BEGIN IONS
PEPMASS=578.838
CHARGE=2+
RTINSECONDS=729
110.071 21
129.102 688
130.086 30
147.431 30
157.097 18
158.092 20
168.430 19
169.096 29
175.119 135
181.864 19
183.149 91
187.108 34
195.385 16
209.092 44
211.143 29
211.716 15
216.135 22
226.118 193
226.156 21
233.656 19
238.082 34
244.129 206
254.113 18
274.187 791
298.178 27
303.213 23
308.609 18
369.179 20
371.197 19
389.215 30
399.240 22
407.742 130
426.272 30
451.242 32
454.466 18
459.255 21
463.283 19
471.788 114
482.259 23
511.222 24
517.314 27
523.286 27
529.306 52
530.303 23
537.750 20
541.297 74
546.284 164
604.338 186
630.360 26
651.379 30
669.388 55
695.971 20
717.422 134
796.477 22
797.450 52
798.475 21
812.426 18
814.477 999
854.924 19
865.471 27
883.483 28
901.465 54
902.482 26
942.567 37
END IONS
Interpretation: VDKPISKDVR
Match probability: 99%
Monoisotopic mass: 1155.6612 Da
Share of listed intensity explained: 64%
Cleavages seen: 9 of 9
Neutral mass: 1155.661 Da
Residues the ladder does not order: none
Assignments: 158.092 y1-17; 175.119 y1; 183.149 internal PI-28; 187.108 a2; 211.143 internal PI; 216.135 internal SK; 226.156 internal KP; 244.129 internal DK; 274.187 y2; 298.178 internal PIS; 371.197 y3-18; 389.215 y3; 407.742 y7^2+; 426.272 internal KPIS; 463.283 y8-17^2+; 471.788 y8^2+; 517.314 y4; 529.306 y9^2+; 541.297 internal PISKD; 604.338 y5; 717.422 y6; 796.477 y7-18; 797.450 y7-17; 814.477 y7; 865.471 b8-18; 883.483 b8; 942.567 y8

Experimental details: Conditions of this sample: run type: standard. Fragmentation | HCD. Material: synthetic peptides.